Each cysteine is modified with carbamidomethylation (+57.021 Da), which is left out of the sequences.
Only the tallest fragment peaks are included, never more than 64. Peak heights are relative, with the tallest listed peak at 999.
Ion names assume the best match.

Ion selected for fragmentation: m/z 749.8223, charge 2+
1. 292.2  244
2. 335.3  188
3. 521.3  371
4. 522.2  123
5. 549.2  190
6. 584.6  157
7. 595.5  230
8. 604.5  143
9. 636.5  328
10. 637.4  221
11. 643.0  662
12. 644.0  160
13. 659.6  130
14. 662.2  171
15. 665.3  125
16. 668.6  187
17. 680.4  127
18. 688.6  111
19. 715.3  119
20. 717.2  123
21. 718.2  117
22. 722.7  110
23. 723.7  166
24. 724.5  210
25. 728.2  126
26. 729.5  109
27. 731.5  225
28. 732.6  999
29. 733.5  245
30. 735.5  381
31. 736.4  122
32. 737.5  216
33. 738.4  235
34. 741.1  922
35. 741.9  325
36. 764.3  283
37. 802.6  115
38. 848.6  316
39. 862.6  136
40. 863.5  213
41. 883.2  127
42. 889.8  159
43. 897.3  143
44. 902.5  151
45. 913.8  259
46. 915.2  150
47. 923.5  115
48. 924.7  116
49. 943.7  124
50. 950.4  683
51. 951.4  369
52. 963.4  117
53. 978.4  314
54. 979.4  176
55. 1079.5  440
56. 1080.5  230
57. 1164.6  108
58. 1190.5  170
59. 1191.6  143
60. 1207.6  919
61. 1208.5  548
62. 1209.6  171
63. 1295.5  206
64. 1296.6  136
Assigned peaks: 335.3 y3 +MGK | 521.3 y4 +W | 636.5 y5 +D | 764.3 y6 +Q | 950.4 y7 +W | 1079.5 y8 +E | 1207.6 y9 +Q | 604.5 y9^2 | 292.2 b2 +YQ | 549.2 b4 +QE | 735.5 b5 +W | 863.5 b6 +Q | 978.4 b7 +D | 1164.6 b8 +W | 1295.5 b9 +M | 1190.5 y9-17 | 717.2 b5-18 | 741.1 precursor-18^2 | 522.2 y4 M+1 | 736.4 b5 M+1 | 951.4 y7 M+1 | 979.4 b7 M+1 | 1080.5 y8 M+1 | 1191.6 y9-17 M+1 | 1208.5 y9 M+1 | 1296.6 b9 M+1
Best candidate: YQQEWQDWMGK
Conf.: 0.99
Close rivals: none close
PTMs: none; Calculated monoisotopic mass: 1497.6347 Da; Cleavages seen: 8 of 10; Measured neutral mass: 1497.630 Da; Residues whose order the peaks leave open: Y1-Q2, G10-K11

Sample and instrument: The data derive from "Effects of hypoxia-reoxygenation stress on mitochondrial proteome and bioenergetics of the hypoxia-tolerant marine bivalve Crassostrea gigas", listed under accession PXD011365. Source organism: Magallana gigas. Sample details: material: gill mitochondria; extract: phosphoprotein-enriched mitochondrial proteins. Digestion: trypsin. Fragments were measured at unit resolution, so match them within 0.5 m/z.